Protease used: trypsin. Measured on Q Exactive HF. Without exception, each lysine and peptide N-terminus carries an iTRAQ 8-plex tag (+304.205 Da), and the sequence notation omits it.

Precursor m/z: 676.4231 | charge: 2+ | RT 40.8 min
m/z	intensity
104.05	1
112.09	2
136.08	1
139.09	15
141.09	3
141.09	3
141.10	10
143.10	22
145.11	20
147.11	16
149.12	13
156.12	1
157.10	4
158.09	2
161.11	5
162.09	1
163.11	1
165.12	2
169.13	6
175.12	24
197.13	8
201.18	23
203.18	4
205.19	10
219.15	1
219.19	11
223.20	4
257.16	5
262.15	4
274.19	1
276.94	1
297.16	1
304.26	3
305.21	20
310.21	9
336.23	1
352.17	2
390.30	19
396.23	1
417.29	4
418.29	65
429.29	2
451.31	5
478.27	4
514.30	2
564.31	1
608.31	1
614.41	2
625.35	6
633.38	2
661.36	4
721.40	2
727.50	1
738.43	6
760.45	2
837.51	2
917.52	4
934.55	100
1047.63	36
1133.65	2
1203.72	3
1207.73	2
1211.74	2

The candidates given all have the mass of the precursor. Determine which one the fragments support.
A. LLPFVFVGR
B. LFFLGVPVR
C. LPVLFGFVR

Chosen: C (LPVLFGFVR). Counting the matched b and y ions gives 4 for A, 4 for B and 10 for C.

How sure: 99%
What each peak is: 934.55 [y8+] | 418.29 [b1+] | 175.12 [y1+] | 305.21 [intact tag] | 390.30 [a1+] | 310.21 [internal PVL] | 197.13 [internal PV] | 625.35 [y5+] | 169.13 [internal PV-CO] | 738.43 [y6+] | 257.16 [y2-NH3+] | 661.36 [internal PVLFGF] | 478.27 [y4+] | 917.52 [y8-NH3+] | 837.51 [y7+] | 352.17 [internal FGF] | 158.09 [y1-NH3+] | 721.40 [y6-NH3+] | 112.09 [Imm-R-NH3] | 514.30 [internal PVLFG] | 614.41 [b3+] | 274.19 [y2+] | 727.50 [b4+] | 608.31 [y5-NH3+]